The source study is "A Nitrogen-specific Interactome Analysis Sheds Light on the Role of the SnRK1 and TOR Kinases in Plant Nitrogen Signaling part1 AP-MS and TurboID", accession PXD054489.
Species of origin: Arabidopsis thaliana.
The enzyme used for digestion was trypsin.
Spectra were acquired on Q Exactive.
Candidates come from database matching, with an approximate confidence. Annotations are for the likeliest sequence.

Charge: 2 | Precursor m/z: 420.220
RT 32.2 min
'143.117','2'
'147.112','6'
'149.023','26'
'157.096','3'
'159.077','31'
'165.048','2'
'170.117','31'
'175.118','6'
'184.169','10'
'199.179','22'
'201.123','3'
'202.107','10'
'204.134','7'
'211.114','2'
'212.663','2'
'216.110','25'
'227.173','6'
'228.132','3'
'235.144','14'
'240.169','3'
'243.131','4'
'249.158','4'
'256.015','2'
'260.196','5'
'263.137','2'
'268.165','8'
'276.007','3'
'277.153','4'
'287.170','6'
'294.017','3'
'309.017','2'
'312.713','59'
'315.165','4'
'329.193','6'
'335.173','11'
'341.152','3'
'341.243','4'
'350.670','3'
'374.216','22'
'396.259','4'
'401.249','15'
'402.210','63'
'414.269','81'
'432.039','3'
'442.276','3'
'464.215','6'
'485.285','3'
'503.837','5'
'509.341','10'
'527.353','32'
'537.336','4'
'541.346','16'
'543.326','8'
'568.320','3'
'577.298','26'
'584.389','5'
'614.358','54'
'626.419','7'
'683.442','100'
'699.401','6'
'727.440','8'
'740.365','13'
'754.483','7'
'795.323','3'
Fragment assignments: {"577.298": "y5", "235.144": "a2", "740.365": "y6", "335.173": "y3", "204.134": "y2", "147.112": "y1", "464.215": "y4", "263.137": "b2"}
First choice: VYLEMGK, 0.90
Modifications: none | Theoretical neutral mass: 838.4259 Da | Share of listed intensity explained: 10% | Bond coverage: 6 of 6 | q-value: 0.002 | Observed mass: 838.425 Da | Specificity: one end was not made by the enzyme | Order not shown by the fragments: none